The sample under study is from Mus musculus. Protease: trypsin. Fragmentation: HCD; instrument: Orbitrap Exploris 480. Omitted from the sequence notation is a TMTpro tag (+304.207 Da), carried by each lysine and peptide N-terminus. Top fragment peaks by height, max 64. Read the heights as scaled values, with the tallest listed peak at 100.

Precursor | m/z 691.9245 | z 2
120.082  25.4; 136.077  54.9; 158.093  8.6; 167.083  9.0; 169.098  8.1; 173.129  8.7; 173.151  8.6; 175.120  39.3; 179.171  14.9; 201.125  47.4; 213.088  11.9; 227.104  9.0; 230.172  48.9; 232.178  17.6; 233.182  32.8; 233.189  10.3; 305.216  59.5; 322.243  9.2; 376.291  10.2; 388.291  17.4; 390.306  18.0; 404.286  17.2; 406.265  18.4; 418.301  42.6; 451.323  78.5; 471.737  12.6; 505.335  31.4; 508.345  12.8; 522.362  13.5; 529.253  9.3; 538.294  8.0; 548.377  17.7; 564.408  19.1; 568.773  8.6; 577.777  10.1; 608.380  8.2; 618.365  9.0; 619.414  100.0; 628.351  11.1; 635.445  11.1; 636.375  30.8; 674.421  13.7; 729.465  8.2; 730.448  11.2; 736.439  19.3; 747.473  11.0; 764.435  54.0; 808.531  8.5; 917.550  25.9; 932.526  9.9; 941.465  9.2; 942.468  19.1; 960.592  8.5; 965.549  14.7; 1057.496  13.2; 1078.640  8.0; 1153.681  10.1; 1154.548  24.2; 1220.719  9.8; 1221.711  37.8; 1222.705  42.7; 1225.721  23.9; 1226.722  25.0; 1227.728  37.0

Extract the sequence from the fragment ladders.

Taking the precursor at m/z 691.9245 with its charge of 2+, we get a neutral mass of 1381.834 Da.

Here is the y series, read from the C-terminus and starting from water plus a proton (19.018):
y1 451.323: +432.305 = K(+304.21)
y2 522.362: +71.039 = A
y3 619.414: +97.052 = P
y4 747.473: +128.059 = Q
y6 965.549: +218.076 = a gap, perhaps A + M(+15.99), or M + S
Taking the last y ion from MH+ leaves 417.29 = L/I with the terminal +304.21

Series: b; read from: N-terminus; start: a proton (1.007):
b1 418.301: +417.294 = L/I with the terminal +304.21
b2 505.335: +87.034 = S
b3 636.375: +131.040 = M
b4 764.435: +128.060 = Q
b6 932.526: +168.091 = a gap, perhaps A + P
The whole peptide (MH+ - H2O) lies 432.31 above the last b ion, matching K(+304.21)

We match the spectrum to LSMQPAK, calculated mass 1381.825 Da. The ladders do not distinguish L from I.

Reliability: very high, 99%
Fragment ions:
ion	m/z
y3	619.414
y1	451.323
cleaved tag	305.216
b4	764.435
b1	418.301
b2	505.335
b3	636.375
a4	736.439
a1	390.306
y6	965.549
y2	522.362
y4-NH3	730.448
y4	747.473
b6	932.526
b3-H2O	618.365
y4-H2O	729.465
a3	608.380